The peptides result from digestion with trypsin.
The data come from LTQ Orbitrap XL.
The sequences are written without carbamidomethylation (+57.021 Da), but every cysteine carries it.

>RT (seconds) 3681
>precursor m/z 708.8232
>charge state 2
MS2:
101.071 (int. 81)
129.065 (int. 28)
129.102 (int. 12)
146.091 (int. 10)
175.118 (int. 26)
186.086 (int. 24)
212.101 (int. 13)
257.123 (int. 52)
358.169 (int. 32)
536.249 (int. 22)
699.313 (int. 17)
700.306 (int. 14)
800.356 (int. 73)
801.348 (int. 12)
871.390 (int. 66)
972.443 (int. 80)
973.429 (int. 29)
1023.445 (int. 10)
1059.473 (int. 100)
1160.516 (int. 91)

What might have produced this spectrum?
AGQTSTATYTMER
Estimated probability: 0.99
Also possible: none

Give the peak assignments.
1059.473 y9, 1160.516 y10, 101.071 a2, 972.443 y8, 800.356 y6, 871.390 y7, 257.123 b3, 358.169 b4, 129.065 b2, 175.118 y1, 186.086 int GQ, 536.249 y4, 699.313 y5, 700.306 prec-NH3(2+)

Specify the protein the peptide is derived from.
Metal-pseudopaline receptor CntO (PP_3155, Q88I46), residues 642 to 654.

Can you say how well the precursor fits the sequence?
The mass error is -2.3 ppm, as the calculated m/z is 708.8248.